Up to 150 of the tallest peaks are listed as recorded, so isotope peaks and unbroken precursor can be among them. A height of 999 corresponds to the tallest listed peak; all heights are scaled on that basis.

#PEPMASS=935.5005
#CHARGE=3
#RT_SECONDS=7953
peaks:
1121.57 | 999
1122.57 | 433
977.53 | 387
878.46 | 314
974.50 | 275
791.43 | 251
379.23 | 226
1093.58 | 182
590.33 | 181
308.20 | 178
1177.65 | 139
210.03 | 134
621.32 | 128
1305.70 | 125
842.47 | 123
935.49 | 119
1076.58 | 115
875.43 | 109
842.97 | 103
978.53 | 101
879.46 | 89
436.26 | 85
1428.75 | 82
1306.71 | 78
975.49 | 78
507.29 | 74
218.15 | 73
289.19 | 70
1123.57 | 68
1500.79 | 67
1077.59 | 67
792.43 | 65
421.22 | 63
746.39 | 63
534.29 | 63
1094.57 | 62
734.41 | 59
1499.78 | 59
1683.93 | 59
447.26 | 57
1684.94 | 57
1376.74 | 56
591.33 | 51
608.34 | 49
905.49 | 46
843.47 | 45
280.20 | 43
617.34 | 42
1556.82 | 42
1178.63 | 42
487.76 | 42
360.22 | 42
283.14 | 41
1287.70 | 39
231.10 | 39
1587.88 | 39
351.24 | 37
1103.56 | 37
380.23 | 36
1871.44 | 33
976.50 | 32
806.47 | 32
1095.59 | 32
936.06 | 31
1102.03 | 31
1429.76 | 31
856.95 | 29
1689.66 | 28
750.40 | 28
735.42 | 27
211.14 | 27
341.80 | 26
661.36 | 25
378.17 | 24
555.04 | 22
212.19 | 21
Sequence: RYTPVEEVFPPLAGATVVSGLSSSAAAK 0.99
Chemical formula: C126H202N32O40
Mass error: +1.4 ppm
Intensity explained: 79%
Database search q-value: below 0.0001
From protein: G domain-containing protein (LtaPh_2504800, A0A640KJA2)
Location: 49-76
Species: Leishmania tarentolae
Neutral mass: 2803.480 Da
Order taken from the database: R1-T3, P4-V5, P10-L12, T16-V17, A27-K28
Peak identities:
218.15 → y2 +AK
289.19 → y3 +A
360.22 → y4 +A
447.26 → y5 +S
534.29 → y6 +S
621.32 → y7 +S
734.41 → y8 +L
791.43 → y9 +G
878.46 → y10 +S
977.53 → y11 +V
1177.65 → y13 +TV
1305.70 → y15 +GA
1376.74 → y16 +A
1683.93 → y19 +PPL
842.47 → y19++
421.22 → b3 +RYT
617.34 → b5 +PV
746.39 → b6 +E
875.43 → b7 +E
974.50 → b8 +V
487.76 → b8++
1121.57 → b9 +F
1428.75 → b12 +PPL
1499.78 → b13 +A
750.40 → b13++
1556.82 → b14 +G
1287.70 → y15-H2O
1103.56 → b9-H2O
905.49 → b17-H2O++
211.14 → PL internal
308.20 → PPL internal
379.23 → PPLA internal
436.26 → PPLAG internal
507.29 → PPLAGA internal
380.23 → PPLA internal isotope
792.43 → y9 isotope
842.97 → y19++ isotope
843.47 → y19++ 2nd isotope
879.46 → y10 isotope
975.49 → b8 isotope
976.50 → b8 2nd isotope
978.53 → y11 isotope
1122.57 → b9 isotope
1123.57 → b9 2nd isotope
1306.71 → y15 isotope
1429.76 → b12 isotope
1500.79 → b13 isotope
1684.94 → y19 isotope

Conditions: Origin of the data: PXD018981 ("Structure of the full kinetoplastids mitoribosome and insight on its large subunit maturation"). The study covers Leishmania tarentolae and Trypanosoma cruzi cruzi. Peptides were produced with trypsin as the protease. Instrument = Q Exactive; fragmentation = HCD.